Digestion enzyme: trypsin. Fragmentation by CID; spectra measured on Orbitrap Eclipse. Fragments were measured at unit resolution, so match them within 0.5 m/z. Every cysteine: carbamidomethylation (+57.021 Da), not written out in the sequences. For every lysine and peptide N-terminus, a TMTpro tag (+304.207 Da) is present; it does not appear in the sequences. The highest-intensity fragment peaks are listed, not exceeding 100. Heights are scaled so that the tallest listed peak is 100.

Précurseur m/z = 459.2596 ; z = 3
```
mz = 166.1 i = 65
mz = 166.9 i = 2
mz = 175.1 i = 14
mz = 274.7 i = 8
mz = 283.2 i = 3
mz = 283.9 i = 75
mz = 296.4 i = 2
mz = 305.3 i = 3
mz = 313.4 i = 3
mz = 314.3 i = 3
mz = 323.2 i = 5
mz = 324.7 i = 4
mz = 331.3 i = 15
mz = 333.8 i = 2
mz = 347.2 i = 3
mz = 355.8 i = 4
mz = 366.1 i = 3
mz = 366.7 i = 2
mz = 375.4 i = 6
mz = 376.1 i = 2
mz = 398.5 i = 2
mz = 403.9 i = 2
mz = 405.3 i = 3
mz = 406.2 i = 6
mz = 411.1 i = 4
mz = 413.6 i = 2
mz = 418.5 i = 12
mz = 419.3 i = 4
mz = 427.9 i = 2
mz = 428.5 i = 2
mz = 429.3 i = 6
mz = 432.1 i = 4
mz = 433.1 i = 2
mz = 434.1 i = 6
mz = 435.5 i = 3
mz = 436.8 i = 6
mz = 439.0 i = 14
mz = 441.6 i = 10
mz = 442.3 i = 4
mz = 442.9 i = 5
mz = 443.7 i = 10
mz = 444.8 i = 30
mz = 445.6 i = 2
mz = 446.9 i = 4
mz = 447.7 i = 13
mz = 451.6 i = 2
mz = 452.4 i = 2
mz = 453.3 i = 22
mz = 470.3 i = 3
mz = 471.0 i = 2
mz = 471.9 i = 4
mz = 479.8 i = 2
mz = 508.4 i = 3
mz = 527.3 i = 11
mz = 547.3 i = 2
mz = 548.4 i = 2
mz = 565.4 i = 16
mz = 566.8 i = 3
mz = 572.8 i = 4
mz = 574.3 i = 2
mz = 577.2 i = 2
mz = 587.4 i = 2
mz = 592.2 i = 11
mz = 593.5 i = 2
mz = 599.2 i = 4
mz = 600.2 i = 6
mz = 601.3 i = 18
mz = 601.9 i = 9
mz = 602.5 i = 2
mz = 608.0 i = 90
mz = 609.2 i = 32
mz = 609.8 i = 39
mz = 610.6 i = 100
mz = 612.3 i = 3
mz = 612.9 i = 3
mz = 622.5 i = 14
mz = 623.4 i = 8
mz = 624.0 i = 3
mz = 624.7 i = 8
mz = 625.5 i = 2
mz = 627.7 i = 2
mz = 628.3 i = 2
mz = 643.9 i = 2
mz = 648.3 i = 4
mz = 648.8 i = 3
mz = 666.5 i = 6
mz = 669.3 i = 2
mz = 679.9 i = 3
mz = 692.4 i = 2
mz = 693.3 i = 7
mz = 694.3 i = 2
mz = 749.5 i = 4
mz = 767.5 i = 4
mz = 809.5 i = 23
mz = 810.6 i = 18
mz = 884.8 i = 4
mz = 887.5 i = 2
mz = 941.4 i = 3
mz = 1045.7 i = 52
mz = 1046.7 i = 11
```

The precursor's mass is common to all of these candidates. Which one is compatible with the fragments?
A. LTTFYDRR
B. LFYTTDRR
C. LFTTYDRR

C, that is, LFTTYDRR.

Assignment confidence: good
What each peak is: 166.1 is y2^2+, 175.1 is y1, 331.3 is y2, 355.8 is y5^2+, 418.5 is b1, 419.3 is b1 13C, 453.3 is precursor-H2O^3+, 479.8 is y7^2+, 565.4 is b2, 601.3 is b7^2+, 666.5 is b3, 767.5 is b4, 1045.7 is b6, 1046.7 is b6 13C